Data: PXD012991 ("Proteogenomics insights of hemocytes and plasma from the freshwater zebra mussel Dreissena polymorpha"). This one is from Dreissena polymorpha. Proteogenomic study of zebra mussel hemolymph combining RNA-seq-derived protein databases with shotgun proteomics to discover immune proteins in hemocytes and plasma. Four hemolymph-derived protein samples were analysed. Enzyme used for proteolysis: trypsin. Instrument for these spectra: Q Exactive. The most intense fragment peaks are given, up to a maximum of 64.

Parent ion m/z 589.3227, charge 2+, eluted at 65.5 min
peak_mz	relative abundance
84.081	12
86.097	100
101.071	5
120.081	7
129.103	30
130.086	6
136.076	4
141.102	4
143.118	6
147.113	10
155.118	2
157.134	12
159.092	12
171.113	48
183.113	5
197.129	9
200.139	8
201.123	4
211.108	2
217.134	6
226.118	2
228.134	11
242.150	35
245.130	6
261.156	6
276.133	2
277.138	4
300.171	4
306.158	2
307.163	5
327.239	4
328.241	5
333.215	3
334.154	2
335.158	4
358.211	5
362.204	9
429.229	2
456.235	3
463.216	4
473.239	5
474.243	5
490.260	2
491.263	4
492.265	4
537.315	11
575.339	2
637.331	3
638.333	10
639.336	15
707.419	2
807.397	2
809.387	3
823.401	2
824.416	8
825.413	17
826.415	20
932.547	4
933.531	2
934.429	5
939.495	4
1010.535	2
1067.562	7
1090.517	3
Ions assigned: y1 +K (147.11), y2 +N (261.16), y3 +T (362.20), y4 +Q (490.26), y5 +F (637.33), b2 +LG (171.11), b3 +A (242.15), y1-H2O (129.10), y1-NH3 (130.09), y4-NH3 (473.24), a2 (143.12), int FQ (276.13), int IW (300.17), int WF-CO (306.16), int WF (334.15), imm. K-NH3 (84.08), imm. L/I (86.10), imm. Q (101.07), imm. F (120.08), imm. W (159.09)
ID: LGAIWFQTNK
Est. probability: 0.99
Modifications: none
Elemental formula: C56H84N14O14
Bonds covered: 7 of 9
Precursor neutral mass: 1176.631 Da
Order not fixed by the main ion series: L1-G2, I4-W5